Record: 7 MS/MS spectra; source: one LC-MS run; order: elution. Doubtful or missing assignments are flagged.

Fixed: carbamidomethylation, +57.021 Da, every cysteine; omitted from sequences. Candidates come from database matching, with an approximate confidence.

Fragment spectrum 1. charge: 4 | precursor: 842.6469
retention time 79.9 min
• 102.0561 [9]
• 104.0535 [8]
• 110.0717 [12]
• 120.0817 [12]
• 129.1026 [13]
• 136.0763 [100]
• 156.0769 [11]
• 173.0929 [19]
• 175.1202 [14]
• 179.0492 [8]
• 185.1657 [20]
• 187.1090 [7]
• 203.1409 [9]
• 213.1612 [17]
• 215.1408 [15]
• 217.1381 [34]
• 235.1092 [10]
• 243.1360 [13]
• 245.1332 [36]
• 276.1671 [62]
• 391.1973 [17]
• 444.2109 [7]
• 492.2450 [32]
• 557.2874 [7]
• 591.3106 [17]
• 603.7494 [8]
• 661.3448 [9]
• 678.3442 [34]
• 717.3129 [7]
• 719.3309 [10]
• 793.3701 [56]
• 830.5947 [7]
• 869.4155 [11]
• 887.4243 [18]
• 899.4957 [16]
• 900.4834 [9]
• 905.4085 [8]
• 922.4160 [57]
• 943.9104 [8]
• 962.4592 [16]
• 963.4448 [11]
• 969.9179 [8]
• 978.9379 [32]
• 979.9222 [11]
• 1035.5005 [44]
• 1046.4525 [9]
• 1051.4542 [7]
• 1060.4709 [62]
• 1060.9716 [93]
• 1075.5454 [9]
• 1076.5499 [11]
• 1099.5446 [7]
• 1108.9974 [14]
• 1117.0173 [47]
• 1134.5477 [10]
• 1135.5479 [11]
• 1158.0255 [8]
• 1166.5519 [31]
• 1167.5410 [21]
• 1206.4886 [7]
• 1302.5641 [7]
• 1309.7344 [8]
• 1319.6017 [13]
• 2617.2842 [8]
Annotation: 102.0561 -> a1, 110.0717 -> Imm-H, 136.0763 -> Imm-Y, 175.1202 -> y1, 185.1657 -> IV-CO internal, 187.1090 -> SV internal, 213.1612 -> IV internal, 215.1408 -> LE-CO internal, 235.1092 -> AY internal, 243.1360 -> LE internal, 276.1671 -> y2, 391.1973 -> y3, 444.2109 -> b8^2, 492.2450 -> y4, 591.3106 -> y5, 678.3442 -> y6, 717.3129 -> b6, 793.3701 -> y7, 869.4155 -> b8-H2O, 887.4243 -> b8, 922.4160 -> y8, 969.9179 -> b18-H2O^2, 978.9379 -> b18^2, 1035.5005 -> y9, 1051.4542 -> b19-H2O^2, 1060.4709 -> b19^2, 1060.9716 -> b19^2 13C, 1117.0173 -> b20^2, 1134.5477 -> y10, 1135.5479 -> y10 13C, 1158.0255 -> b21-NH3^2, 1166.5519 -> b21^2
Proposed peptide: ESTYVHAVPDSDSREPDAYIVLEDSVTDTR via the M+1 peak
Assignment confidence: 90%
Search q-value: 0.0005
Order taken from the database: E1-H6, A7-V8, P9-A18

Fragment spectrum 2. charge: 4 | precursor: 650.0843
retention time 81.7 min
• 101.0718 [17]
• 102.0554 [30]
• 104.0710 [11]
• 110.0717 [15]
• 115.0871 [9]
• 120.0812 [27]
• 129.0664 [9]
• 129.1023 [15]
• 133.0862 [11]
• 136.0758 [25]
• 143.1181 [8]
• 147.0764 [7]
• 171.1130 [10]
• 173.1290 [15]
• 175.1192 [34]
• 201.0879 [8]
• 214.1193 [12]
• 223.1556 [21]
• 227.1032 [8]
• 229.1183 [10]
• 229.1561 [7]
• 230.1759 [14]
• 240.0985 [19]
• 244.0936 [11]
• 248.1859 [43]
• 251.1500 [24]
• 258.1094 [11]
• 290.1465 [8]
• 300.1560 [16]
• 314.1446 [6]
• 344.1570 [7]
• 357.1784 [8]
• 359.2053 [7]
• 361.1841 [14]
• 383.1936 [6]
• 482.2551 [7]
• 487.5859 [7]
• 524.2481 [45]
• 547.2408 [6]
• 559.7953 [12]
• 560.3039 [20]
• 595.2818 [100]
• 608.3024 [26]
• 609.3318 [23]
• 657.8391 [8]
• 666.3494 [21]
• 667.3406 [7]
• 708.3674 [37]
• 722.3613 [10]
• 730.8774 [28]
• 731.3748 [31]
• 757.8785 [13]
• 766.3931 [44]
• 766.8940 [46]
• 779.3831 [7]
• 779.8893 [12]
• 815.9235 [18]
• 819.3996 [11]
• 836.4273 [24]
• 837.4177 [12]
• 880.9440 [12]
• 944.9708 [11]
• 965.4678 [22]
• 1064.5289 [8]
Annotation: 101.0718 -> Imm-Q, 102.0554 -> Imm-E, 110.0717 -> Imm-H, 136.0758 -> Imm-Y, 143.1181 -> AV-CO internal, 171.1130 -> AV internal, 175.1192 -> y1, 201.0879 -> EA internal, 214.1193 -> VN internal, 223.1556 -> a2, 227.1032 -> PE internal, 229.1183 -> EV internal, 240.0985 -> EQ-H2O internal, 244.0936 -> NE internal, 251.1500 -> b2, 258.1094 -> EQ internal, 290.1465 -> y2, 300.1560 -> EAV internal, 344.1570 -> y3-NH3, 357.1784 -> VEQ internal, 361.1841 -> y3, 383.1936 -> PEGV internal, 487.5859 -> b13^3, 524.2481 -> y4, 559.7953 -> b10^2, 595.2818 -> y5, 608.3024 -> b5, 609.3318 -> b11^2, 657.8391 -> b12-NH3^2, 666.3494 -> b12^2, 708.3674 -> y6, 722.3613 -> b13-NH3^2, 730.8774 -> b13^2, 731.3748 -> b13^2 13C, 757.8785 -> b14-NH3^2, 766.3931 -> b14^2, 766.8940 -> b14^2 13C, 779.8893 -> y14-H2O^2, 815.9235 -> b15^2, 819.3996 -> y7-NH3, 836.4273 -> y7, 965.4678 -> y8, 1064.5289 -> y9
Proposed peptide: HIEEVKPEGVVNEAVEQIAYADR via the M+2 peak
Assignment confidence: 99%
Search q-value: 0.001
Protein match: CobW C-terminal domain-containing protein (AXG93_620s1220, A0A176VT33)
Order taken from the database: H1-I2, E3-V5, K6-V10

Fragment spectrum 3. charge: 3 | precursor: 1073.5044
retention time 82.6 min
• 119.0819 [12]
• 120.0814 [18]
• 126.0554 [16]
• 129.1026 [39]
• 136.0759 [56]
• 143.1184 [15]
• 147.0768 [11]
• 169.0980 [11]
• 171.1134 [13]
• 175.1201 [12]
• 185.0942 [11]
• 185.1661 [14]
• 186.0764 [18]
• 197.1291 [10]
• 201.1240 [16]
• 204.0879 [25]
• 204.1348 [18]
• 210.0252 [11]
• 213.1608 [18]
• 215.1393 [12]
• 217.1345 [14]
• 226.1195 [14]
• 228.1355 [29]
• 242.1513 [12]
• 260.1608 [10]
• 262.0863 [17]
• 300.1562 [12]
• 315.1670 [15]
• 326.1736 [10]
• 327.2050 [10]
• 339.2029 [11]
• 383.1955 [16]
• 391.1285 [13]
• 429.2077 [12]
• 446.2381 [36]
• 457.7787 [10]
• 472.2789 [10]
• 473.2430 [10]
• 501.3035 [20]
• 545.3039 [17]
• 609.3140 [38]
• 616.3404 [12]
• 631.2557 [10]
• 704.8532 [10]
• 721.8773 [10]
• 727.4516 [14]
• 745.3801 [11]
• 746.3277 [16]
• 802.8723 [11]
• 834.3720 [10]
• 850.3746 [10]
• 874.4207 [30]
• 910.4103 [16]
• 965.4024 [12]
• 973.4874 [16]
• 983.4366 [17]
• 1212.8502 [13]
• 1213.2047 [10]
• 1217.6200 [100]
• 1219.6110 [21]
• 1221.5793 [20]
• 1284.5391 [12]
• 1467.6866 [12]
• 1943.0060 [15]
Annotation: 120.0814 -> Imm-F, 129.1026 -> y1-H2O, 136.0759 -> Imm-Y, 143.1184 -> AV-CO internal, 171.1134 -> AV internal, 201.1240 -> SL internal, 204.1348 -> y2, 228.1355 -> LN internal, 262.0863 -> b2, 300.1562 -> y6-NH3^2, 315.1670 -> y3-NH3, 391.1285 -> b3, 429.2077 -> y4-NH3, 446.2381 -> y4, 473.2430 -> PFVE internal, 545.3039 -> y5, 609.3140 -> y11^2, 616.3404 -> y6, 745.3801 -> y7, 746.3277 -> b13^2, 802.8723 -> b14^2, 834.3720 -> b7, 874.4207 -> y8, 973.4874 -> y9, 1217.6200 -> y11, 1467.6866 -> y13
Proposed peptide: TCEKESVNN(deam)SLNNLM(ox)SYPFVEEAVNQGK
Assignment confidence: 25%
Could also be: TCEKESVNNSLN(deam)NLM(ox)SYPFVEEAVNQGK (20%); TCEKESVN(deam)NSLNNLM(ox)SYPFVEEAVNQGK (20%); TCEKESVNNSLNN(deam)LM(ox)SYPFVEEAVNQGK (15%)

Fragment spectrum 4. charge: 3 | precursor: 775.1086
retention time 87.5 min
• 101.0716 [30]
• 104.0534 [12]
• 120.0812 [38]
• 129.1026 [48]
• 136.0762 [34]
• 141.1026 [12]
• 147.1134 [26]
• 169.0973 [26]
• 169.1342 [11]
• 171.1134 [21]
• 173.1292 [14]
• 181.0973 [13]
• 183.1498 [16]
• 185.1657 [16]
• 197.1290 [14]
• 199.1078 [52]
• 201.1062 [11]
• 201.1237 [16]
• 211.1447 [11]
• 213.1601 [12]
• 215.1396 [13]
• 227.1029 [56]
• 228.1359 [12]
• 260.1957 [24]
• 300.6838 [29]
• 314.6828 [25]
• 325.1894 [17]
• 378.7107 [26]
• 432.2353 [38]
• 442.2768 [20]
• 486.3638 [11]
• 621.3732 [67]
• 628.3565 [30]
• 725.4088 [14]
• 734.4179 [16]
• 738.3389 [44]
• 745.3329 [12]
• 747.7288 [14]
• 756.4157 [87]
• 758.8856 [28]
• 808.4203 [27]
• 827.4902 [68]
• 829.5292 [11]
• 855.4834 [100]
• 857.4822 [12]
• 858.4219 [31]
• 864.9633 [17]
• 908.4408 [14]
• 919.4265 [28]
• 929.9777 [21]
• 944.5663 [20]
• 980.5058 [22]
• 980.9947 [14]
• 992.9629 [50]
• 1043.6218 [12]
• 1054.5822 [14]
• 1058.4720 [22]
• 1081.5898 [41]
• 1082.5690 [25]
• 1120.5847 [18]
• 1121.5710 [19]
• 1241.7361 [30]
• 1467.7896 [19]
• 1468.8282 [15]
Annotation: 101.0716 -> Imm-Q, 120.0812 -> Imm-F, 129.1026 -> y1-H2O, 147.1134 -> y1, 260.1957 -> y2, 314.6828 -> b5^2, 325.1894 -> QPV internal, 378.7107 -> b6^2, 432.2353 -> b3, 486.3638 -> y4, 621.3732 -> y11^2, 628.3565 -> b5, 725.4088 -> y13-H2O^2, 734.4179 -> y13^2, 756.4157 -> b6, 827.4902 -> a7, 829.5292 -> y7, 855.4834 -> b7, 944.5663 -> y8, 1081.5898 -> b9, 1241.7361 -> y11
Proposed peptide: RFQPVQVPEPTVDETILILK via the M+1 peak
Assignment confidence: 99%
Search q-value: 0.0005
Order taken from the database: R1-Q3, P4-V5, P8-E9, P10-V12, E14-I16

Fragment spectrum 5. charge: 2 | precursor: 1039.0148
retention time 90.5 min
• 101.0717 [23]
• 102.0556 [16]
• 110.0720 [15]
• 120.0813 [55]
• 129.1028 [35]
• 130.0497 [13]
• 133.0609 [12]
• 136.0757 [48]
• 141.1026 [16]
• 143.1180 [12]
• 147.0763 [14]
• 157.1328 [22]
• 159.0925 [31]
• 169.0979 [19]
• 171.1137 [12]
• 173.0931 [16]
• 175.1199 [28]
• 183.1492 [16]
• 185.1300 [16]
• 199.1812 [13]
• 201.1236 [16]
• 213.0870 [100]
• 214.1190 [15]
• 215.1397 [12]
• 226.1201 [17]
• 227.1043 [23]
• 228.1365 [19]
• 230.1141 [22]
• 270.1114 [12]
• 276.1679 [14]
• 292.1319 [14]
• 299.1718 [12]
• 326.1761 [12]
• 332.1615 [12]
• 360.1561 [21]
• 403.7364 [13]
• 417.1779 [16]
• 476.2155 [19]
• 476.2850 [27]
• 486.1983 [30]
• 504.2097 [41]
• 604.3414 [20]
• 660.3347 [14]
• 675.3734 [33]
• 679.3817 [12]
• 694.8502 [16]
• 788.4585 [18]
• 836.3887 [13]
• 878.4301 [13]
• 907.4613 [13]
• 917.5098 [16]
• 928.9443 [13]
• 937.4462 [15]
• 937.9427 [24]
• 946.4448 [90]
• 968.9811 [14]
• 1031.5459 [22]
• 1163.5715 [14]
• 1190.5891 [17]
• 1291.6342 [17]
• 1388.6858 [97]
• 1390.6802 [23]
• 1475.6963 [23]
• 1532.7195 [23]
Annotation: 101.0717 -> Imm-Q, 102.0556 -> Imm-E, 120.0813 -> Imm-F, 157.1328 -> a2, 175.1199 -> y1, 185.1300 -> b2, 276.1679 -> y2, 292.1319 -> FGS internal, 360.1561 -> PDF internal, 417.1779 -> PDFG internal, 476.2850 -> y4, 504.2097 -> PDFGS internal, 604.3414 -> y5, 675.3734 -> y6, 694.8502 -> y12^2, 788.4585 -> y7, 917.5098 -> y8, 937.4462 -> y17-H2O^2, 937.9427 -> y17-NH3^2, 946.4448 -> y17^2, 1031.5459 -> y9, 1291.6342 -> y11, 1388.6858 -> y12, 1475.6963 -> y13, 1532.7195 -> y14
Proposed peptide: ALPDFGSPEMNELAQSITR via the M+1 peak
Assignment confidence: 90%
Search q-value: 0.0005
Order taken from the database: A1-L2, P3-F5, E9-M10, S16-I17

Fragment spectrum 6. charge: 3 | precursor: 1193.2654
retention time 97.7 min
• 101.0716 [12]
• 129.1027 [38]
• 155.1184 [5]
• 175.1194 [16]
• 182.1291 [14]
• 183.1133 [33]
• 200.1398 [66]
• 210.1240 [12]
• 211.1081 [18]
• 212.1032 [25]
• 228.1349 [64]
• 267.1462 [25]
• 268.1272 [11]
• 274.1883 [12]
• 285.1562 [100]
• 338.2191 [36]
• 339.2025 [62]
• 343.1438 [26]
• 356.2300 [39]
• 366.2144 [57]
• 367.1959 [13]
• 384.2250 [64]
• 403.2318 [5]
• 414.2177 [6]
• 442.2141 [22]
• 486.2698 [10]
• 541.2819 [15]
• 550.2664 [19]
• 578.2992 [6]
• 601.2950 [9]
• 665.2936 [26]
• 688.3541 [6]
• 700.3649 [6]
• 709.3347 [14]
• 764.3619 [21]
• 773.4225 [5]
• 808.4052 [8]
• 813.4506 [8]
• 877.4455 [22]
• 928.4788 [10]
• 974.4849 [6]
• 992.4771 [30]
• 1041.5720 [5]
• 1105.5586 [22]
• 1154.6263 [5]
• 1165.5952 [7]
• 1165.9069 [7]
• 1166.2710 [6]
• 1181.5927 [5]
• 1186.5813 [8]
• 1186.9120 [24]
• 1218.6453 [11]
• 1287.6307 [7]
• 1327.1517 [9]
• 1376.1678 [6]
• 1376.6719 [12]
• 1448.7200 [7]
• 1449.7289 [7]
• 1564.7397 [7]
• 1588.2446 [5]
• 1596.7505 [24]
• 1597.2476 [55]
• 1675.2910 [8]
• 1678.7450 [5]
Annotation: 101.0716 -> a1, 175.1194 -> y1, 200.1398 -> a2, 210.1240 -> b2-H2O, 211.1081 -> b2-NH3, 212.1032 -> PN internal, 228.1349 -> b2, 267.1462 -> b3-H2O, 268.1272 -> b3-NH3, 274.1883 -> y2, 285.1562 -> b3, 343.1438 -> PNM internal, 356.2300 -> a4, 366.2144 -> b4-H2O, 367.1959 -> b4-NH3, 384.2250 -> b4, 403.2318 -> y3, 442.2141 -> VPNM internal, 486.2698 -> y4-CH4SO, 541.2819 -> PNMVV internal, 550.2664 -> y4, 578.2992 -> b6-NH3, 601.2950 -> y5-CH4SO, 665.2936 -> y5, 688.3541 -> PNMVVF internal, 700.3649 -> y6-CH4SO, 709.3347 -> b7-NH3, 764.3619 -> y6, 808.4052 -> b8-NH3, 813.4506 -> y7-CH4SO, 877.4455 -> y7, 928.4788 -> y8-CH4SO, 992.4771 -> y8, 1105.5586 -> y9, 1186.5813 -> precursor-H2O^3, 1186.9120 -> precursor-NH3^3, 1218.6453 -> y10, 1376.1678 -> y23^2, 1376.6719 -> y23^2 13C
Proposed peptide: QVGVPNMVVFLNKEDQVDDTELLDLVDM(ox)EVR via the M+2 peak
Assignment confidence: 35%
Could also be: QVGVPNMVVFLN(deam)KEDQVDDTELLDLVDM(ox)EVR via the M+1 peak (35%); QVGVPNMVVFLNKEDQ(deam)VDDTELLDLVDM(ox)EVR via the M+1 peak (15%); QVGVPN(deam)MVVFLNKEDQVDDTELLDLVDM(ox)EVR via the M+1 peak (10%)
Either deamidation, or the instrument picked a heavier isotope.

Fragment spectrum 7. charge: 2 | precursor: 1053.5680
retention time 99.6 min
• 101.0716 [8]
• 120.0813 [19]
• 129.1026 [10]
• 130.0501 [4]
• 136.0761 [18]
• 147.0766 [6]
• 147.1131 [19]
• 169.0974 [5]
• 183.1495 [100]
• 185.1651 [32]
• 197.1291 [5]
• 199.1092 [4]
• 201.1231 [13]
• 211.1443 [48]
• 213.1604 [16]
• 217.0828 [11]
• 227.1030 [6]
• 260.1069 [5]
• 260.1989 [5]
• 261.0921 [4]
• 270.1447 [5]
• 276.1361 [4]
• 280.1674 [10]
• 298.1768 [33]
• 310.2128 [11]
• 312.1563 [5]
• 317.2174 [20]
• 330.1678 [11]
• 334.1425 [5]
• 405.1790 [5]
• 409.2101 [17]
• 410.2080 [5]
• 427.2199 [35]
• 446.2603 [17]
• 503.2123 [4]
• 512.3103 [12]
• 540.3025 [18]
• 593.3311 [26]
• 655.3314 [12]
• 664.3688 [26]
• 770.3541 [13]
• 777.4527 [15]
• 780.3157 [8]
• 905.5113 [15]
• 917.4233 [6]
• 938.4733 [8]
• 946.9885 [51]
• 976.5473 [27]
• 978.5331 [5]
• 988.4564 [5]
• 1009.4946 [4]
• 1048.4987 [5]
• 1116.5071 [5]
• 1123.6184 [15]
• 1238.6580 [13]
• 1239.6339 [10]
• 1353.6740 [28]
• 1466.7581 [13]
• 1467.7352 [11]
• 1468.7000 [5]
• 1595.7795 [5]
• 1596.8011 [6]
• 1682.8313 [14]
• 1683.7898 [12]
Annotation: 101.0716 -> Imm-Q, 120.0813 -> Imm-F, 129.1026 -> y1-H2O, 147.1131 -> y1, 183.1495 -> PI-CO internal, 185.1651 -> a2, 197.1291 -> VP internal, 201.1231 -> IS internal, 211.1443 -> PI internal, 213.1604 -> b2, 217.0828 -> SE internal, 260.1989 -> y2, 280.1674 -> PIS-H2O internal, 298.1768 -> PIS internal, 310.2128 -> b3, 312.1563 -> ISE-H2O internal, 317.2174 -> y3, 330.1678 -> ISE internal, 334.1425 -> DFA internal, 405.1790 -> AFEG internal, 427.2199 -> PISE internal, 446.2603 -> y4, 540.3025 -> PISEL internal, 593.3311 -> y5, 655.3314 -> PISELD internal, 664.3688 -> y6, 777.4527 -> y7, 905.5113 -> y8, 938.4733 -> y17-NH3^2, 946.9885 -> y17^2, 976.5473 -> y9, 1123.6184 -> y10, 1353.6740 -> y12, 1466.7581 -> y13, 1682.8313 -> y15
Proposed peptide: LVPISELDDFAQLAFEGIK via the M+1 peak
Assignment confidence: 99%
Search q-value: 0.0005
Order taken from the database: L1-V2, S5-E6

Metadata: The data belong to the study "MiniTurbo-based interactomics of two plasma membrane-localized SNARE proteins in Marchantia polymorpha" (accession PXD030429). The analysed material came from Marchantia polymorpha. Proteins were digested with trypsin. Peptides were fragmented with HCD and the spectra were recorded on Q Exactive.